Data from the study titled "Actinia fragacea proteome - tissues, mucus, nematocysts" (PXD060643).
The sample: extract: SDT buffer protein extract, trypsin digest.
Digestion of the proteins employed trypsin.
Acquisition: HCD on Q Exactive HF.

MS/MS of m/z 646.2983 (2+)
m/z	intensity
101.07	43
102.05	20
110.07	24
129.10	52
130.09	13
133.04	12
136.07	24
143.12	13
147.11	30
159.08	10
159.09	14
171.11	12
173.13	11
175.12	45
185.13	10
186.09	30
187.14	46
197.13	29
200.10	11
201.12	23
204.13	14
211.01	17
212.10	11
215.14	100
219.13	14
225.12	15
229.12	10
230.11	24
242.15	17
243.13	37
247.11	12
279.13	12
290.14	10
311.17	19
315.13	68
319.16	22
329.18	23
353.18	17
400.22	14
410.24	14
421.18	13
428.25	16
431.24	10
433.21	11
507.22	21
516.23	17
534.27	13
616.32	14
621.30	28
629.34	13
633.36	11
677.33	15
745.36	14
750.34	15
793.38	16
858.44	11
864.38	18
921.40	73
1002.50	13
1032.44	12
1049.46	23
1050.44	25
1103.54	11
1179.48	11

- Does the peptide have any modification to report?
  No reportable modification.

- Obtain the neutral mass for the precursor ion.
  1290.582 Da, which is the difference m/z − 1.00728 multiplied by 2.

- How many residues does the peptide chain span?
  Residue count: 11.

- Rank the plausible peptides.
  1. ELQGNESLMDR, 0.99

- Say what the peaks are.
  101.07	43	imm Q
102.05	20	a1
110.07	24	?
129.10	52	?
130.09	13	?
133.04	12	?
136.07	24	?
143.12	13	?
147.11	30	?
159.08	10	?
159.09	14	?
171.11	12	?
173.13	11	?
175.12	45	y1
185.13	10	?
186.09	30	?
187.14	46	?
197.13	29	?
200.10	11	?
201.12	23	?
204.13	14	?
211.01	17	?
212.10	11	?
215.14	100	a2
219.13	14	?
225.12	15	b2-H2O
229.12	10	?
230.11	24	?
242.15	17	?
243.13	37	b2
247.11	12	?
279.13	12	?
290.14	10	y2
311.17	19	?
315.13	68	?
319.16	22	?
329.18	23	?
353.18	17	b3-H2O
400.22	14	?
410.24	14	?
421.18	13	y3
428.25	16	?
431.24	10	?
433.21	11	?
507.22	21	?
516.23	17	y9-H2O++
534.27	13	y4
616.32	14	?
621.30	28	y5
629.34	13	?
633.36	11	?
677.33	15	?
745.36	14	?
750.34	15	y6
793.38	16	?
858.44	11	?
864.38	18	y7
921.40	73	y8
1002.50	13	?
1032.44	12	y9-NH3
1049.46	23	y9
1050.44	25	?
1103.54	11	?
1179.48	11	?